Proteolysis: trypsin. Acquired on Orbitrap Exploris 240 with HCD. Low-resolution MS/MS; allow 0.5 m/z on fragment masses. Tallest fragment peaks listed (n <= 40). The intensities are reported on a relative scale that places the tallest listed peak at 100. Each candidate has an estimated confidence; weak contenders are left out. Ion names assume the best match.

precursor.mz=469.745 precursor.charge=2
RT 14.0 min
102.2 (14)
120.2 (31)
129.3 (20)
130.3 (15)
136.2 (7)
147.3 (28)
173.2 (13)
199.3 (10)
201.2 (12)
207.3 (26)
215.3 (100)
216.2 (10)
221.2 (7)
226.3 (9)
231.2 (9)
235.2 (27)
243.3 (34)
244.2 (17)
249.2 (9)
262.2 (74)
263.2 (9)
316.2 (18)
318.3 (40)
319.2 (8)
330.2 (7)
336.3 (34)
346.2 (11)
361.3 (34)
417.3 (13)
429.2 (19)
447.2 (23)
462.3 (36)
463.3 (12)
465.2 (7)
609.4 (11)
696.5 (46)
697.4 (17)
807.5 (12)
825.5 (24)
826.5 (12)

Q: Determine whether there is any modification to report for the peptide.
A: None to report.

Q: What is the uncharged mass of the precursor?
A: From (m/z − 1.00728) × 2 we get 937.475 Da.

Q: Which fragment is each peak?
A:
F immonium 120.2
y1-H2O 129.3
y1 147.3
a2 215.3
b2 243.3
y2 262.2
b3 330.2
y3 361.3
y4 462.3
y4 isotope 463.3
y5 609.4
y6 696.5
y6 isotope 697.4
y7-H2O 807.5
y7 825.5
y7 isotope 826.5

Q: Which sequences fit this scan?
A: IESFTVDK
How sure: almost certain

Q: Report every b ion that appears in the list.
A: b2 and b3.

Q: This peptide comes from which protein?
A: Hexamerin 70a (Hex70a, A0A8U0WQF3), residues 451 to 458.